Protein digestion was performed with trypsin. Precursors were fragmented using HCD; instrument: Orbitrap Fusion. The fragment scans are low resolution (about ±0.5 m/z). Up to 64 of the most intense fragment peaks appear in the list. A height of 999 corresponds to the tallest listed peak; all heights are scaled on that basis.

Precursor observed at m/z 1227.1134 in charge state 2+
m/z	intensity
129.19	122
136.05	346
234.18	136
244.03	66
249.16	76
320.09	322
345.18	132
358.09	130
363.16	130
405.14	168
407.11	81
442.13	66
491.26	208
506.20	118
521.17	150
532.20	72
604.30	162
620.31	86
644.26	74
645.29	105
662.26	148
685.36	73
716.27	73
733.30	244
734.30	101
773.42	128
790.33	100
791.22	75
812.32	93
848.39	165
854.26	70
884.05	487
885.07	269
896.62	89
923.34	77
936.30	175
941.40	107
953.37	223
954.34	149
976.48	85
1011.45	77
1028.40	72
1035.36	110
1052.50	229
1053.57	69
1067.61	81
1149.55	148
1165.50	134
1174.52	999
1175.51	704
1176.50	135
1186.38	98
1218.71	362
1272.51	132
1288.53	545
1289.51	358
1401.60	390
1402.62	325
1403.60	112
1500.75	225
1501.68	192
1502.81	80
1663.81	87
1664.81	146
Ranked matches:
1) VGYINDQYVLNPTQDELKESK - 99%
Chemical formula: C108H169N27O38 | Calculated mass: 2452.2122 Da | Explained intensity: 72% | Bond coverage: 16 of 20 | Measured neutral mass: 2452.212 Da | Residues the ladder does not order: V1-G2, N5-D6, P12-T13, S20-K21
Assigned peaks: 1174.52 y10; 1175.51 y10 isotope; 1288.53 y11; 1401.60 y12; 1289.51 y11 isotope; 136.05 imm. Y; 1402.62 y12 isotope; 320.09 b3; 733.30 y6; 1052.50 b9; 1500.75 y13; 953.37 b8; 491.26 y4; 1501.68 y13 isotope; 936.30 b8-NH3; 405.14 a4; 848.39 y7; 604.30 y5; 954.34 b8 isotope; 1149.55 y19 2+; 662.26 b6; 234.18 y2; 1165.50 b10; 345.18 y3-H2O; 363.16 y3; 773.42 b7-NH3; 129.19 a2 or y1-H2O; 1035.36 b9-NH3; 645.29 b6-NH3 or y11 2+; 734.30 y6 isotope; 790.33 b7; 896.62 y15 2+; 1663.81 y14; 976.48 y8; 1067.61 y18 2+; 1011.45 y17 2+; 644.26 b6-H2O; 716.27 y6-NH3; 1053.57 b9 isotope